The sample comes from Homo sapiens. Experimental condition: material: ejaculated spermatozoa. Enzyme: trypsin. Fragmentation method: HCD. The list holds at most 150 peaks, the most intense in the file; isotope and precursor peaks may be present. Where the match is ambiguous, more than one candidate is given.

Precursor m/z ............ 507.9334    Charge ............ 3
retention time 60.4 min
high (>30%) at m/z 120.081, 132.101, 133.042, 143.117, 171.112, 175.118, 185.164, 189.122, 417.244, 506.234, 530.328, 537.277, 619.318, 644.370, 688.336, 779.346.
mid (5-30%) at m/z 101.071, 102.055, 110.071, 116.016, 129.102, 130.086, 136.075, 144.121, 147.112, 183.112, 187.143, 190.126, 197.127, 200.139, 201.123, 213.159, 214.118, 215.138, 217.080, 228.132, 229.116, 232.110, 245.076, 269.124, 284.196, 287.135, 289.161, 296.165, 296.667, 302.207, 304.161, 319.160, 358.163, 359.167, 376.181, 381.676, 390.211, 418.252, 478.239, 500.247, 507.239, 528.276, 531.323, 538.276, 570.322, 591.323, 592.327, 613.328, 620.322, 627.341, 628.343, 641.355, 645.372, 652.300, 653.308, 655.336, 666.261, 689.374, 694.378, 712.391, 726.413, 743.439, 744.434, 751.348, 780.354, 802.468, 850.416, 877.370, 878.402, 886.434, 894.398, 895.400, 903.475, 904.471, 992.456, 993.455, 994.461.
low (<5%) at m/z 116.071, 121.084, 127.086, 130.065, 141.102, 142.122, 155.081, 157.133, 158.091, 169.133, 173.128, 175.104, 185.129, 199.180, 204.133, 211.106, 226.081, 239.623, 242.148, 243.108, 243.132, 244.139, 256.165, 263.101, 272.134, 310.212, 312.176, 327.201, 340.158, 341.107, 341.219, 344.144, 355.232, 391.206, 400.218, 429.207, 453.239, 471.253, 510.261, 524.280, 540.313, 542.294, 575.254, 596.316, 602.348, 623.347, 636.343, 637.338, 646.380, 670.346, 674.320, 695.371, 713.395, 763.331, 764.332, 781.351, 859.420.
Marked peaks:
y1	175.118
y2	304.161
y3	417.244
y4	530.328
y5	644.370
y6	743.439
y7	903.475
b2	244.139
b3	359.167
b4	506.234
b5	619.318
b6	779.346
b8	992.456
y1-NH3	158.091
y2-NH3	287.135
y3-NH3	400.218
y5-NH3	627.341
y6-NH3	726.413
y7-NH3	886.434
a4	478.239
a5	591.323
a6	751.348
int(VNI)	327.201
int(NIL)	341.219
Imm-E	102.055
Imm-F	120.081
Imm-C(cam)	133.042
Imm-F iso1	121.084
b4 iso1	507.239
a5 iso1	592.327
b5 iso1	620.322
y5-NH3 iso1	628.343
y5 iso1	645.372
y5 iso2	646.380
b6 iso1	780.354
b6 iso2	781.351
y7 iso1	904.471
b8 iso1	993.455
b8 iso2	994.461
Call: SRDFIC(+57.02)VNILER
Chance of being right: 0.99
Mods: carbamidomethylation on C6
Chemical formula: C65H108N20O20S
Calculated monoisotopic mass: 1520.7769 Da
Error: +0.9 ppm
Explained intensity: 41%
Cleavages seen: 10 of 11
Species: Homo sapiens
Precursor neutral mass: 1520.778 Da
Order taken from the database: S1-R2